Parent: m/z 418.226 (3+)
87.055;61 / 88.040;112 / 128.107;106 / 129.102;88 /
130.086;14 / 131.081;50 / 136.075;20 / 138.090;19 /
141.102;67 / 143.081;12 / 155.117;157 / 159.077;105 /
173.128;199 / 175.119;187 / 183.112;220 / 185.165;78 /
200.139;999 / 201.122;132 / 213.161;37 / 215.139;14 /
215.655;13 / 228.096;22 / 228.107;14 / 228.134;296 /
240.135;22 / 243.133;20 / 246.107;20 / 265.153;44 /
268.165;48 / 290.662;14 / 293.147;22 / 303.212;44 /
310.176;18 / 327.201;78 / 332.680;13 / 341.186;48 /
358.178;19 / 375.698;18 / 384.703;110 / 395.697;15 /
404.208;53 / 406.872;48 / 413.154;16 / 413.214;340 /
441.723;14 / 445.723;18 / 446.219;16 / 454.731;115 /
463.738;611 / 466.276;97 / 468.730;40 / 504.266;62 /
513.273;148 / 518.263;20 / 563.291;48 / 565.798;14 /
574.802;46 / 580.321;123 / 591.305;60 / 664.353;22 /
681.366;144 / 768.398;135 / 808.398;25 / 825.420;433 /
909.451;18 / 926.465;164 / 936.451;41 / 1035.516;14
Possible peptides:
1. NLVTGSTNYKR | 99%
Calculated monoisotopic mass: 1251.6571 Da
Explained intensity: 81%
Observed mass: 1251.656 Da
Order not shown by the fragments: N1-L2
Peaks accounted for: a(1) (87.055), internal-TG-CO (131.081), imm Y (136.075), internal-TG (159.077), internal-VT-CO (173.128), y(1) (175.119), internal-VT-H2O (183.112), internal-LV-CO (185.165), a(2) (200.139), internal-VT (201.122), internal-LV (213.161), internal-TGS-H2O (228.096), b(2) (228.134), internal-TGS (246.107), y(4)++ (290.662), y(2) (303.212), b(3)-NH3 (310.176), b(3) (327.201), y(5)++ (341.186), y(6)-H2O++ (375.698), y(6)++ (384.703), y(7)-H2O++ (404.208), y(7)++ (413.214), y(8)-H2O++ (454.731), y(8)++ (463.738), y(3) (466.276), y(9)-H2O++ (504.266), y(9)++ (513.273), y(4)-NH3 (563.291), y(4) (580.321), y(5) (681.366), y(6) (768.398), y(7)-NH3 (808.398), y(7) (825.420), y(8) (926.465)

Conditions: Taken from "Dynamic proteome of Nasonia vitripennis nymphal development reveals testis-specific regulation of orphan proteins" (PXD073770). The sample was prepared from Nasonia vitripennis. Proteomic profiling of heads, legs and testes of Nasonia vitripennis males across four successive pupal stages (white, red-eyed white, bicolor, black nymph), with a focus on testis differentiation. Each tissue and stage was sampled as three independent pools of 64 wasps. Protein cleavage by trypsin. Analysis was carried out on Q Exactive HF.